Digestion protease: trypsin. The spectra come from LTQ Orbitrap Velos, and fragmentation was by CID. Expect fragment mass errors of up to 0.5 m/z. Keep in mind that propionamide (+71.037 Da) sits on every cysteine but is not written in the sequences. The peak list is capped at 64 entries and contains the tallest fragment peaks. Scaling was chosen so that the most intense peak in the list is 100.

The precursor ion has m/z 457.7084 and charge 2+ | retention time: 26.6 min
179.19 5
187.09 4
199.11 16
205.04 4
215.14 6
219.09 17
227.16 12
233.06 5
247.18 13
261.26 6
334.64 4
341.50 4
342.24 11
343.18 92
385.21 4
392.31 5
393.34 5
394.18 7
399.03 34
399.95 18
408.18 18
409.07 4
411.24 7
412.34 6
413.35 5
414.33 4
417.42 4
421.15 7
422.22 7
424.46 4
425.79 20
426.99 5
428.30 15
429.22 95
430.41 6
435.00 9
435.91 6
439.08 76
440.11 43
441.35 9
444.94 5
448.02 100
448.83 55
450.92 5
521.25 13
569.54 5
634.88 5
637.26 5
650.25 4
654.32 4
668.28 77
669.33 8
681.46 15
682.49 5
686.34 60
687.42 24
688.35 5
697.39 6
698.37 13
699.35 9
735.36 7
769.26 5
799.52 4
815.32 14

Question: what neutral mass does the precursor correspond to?
From (m/z − 1.00728) × 2 we get 913.402 Da.

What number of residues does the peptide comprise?
7 residues.

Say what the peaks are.
y3 +MNK (392.31), y4 +E (521.25), y5 +M[Oxidation] (668.28), y6 +F (815.32), y6++ (408.18), b2 +VF (247.18), b3 +M[Oxidation] (394.18), b5 +EM (654.32), y5-H2O (650.25), a2 (219.09), y5 isotope (669.33)

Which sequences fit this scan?
1. VFM[Oxidation]EMNK 98%

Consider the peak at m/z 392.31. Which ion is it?
The identity of the m/z 392.31 peak is y3: the last 3 residues (MNK), charge 1+.

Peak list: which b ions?
b2, b3 and b5.